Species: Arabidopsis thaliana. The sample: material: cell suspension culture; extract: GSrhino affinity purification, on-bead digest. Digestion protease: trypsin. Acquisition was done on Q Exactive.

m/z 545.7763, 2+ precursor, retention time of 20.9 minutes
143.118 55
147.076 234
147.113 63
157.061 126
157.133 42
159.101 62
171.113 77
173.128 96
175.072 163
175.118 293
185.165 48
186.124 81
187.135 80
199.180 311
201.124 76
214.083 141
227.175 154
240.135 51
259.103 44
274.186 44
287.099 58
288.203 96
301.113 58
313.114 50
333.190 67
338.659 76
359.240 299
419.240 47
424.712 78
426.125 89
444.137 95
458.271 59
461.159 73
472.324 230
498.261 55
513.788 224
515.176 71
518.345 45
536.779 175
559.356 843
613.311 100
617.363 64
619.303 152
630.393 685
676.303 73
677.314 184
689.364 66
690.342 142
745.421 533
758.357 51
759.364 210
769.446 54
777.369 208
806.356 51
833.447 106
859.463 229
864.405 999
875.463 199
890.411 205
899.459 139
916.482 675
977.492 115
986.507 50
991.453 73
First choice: SSGNDASIALR (prob. 99%)
PTMs: none
Explained intensity: 51%
Cleavages seen: 9 of 10
Measured neutral mass: 1089.538 Da
Residues the ladder does not order: none
Peak identities: a2 = 147.076 | b2-18 = 157.061 | int(SI-28) = 173.128 | b2 = 175.072 | y1 = 175.118 | int(SI) = 201.124 | b3-18 = 214.083 | int(SGN) = 259.103 | int(GND) = 287.099 | y2 = 288.203 | int(NDA) = 301.113 | y3 = 359.240 | b5-17 = 444.137 | b5 = 461.159 | y4 = 472.324 | b6-17 = 515.176 | y5 = 559.356 | y6 = 630.393 | y7 = 745.421 | y8 = 859.463 | y9-17 = 899.459 | y9 = 916.482